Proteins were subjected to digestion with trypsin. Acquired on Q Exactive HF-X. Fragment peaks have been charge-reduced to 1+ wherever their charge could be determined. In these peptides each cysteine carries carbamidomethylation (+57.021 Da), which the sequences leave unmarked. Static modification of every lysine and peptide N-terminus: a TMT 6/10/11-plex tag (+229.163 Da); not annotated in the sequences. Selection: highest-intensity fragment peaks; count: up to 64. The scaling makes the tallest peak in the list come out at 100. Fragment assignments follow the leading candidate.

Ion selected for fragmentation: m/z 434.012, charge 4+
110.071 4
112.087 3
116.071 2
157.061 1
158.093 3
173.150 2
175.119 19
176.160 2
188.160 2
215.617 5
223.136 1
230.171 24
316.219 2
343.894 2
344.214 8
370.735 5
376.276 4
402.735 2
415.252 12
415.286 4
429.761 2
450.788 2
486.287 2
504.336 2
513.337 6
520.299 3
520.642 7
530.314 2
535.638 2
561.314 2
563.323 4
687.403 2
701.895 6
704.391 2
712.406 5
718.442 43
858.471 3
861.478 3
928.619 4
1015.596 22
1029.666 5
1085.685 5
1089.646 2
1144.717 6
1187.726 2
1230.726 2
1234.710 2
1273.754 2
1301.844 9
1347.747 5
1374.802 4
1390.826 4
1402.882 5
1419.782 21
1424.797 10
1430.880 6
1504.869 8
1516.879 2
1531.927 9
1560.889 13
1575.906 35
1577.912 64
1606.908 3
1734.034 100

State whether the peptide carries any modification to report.
Negative.

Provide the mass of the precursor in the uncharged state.
1732.019 Da, where the mass equals 4 times (m/z − 1.00728).

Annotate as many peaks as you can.
- immonium R-NH3, 112.09
- y1-NH3, 158.09
- y1, 175.12
- intact tag, 230.17
- a1, 316.22
- b1, 344.21
- b2, 415.25
- parent-NH3(4+), 429.76
- b5(2+), 450.79
- b3, 486.29
- internal GKD, 530.31
- y4, 718.44
- b6, 1015.60
- y7-NH3, 1230.73

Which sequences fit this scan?
NAAGKDGKER
Posterior probability: 99%